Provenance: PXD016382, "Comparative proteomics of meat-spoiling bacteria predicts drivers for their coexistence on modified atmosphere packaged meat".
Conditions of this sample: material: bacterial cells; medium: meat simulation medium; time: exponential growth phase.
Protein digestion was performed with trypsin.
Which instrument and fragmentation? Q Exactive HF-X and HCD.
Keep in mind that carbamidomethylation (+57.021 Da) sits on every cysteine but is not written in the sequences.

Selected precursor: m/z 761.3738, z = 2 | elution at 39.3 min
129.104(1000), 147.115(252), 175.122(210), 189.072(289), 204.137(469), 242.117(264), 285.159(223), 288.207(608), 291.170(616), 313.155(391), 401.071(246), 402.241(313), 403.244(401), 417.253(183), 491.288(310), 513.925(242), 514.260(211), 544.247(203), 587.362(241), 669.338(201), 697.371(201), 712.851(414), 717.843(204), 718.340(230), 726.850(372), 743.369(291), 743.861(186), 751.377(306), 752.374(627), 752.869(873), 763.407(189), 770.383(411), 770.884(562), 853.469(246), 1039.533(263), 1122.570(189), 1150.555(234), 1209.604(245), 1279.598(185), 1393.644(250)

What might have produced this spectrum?
KNEGDQVMESLSGK
Confidence: 99%

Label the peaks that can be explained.
m/z 147.12: y1
m/z 204.14: y2
m/z 291.17: y3
m/z 491.29: y5
m/z 751.38: y7
m/z 1150.56: y11
m/z 1279.60: y12
m/z 1393.64: y13
m/z 544.25: b5
m/z 129.10: y1-H2O
m/z 752.37: prec-H2O²⁺
m/z 752.87: prec-H2O²⁺+i

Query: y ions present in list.
y1, y2, y3, y5, y7, y11, y12 and y13.

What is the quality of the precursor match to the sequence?
The calculated value is m/z 761.3643, and the resulting error is +12.5 ppm.

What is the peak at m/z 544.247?
The peak at m/z 544.247 belongs to b5, i.e. the first 5 residues (KNEGD), charge 1+.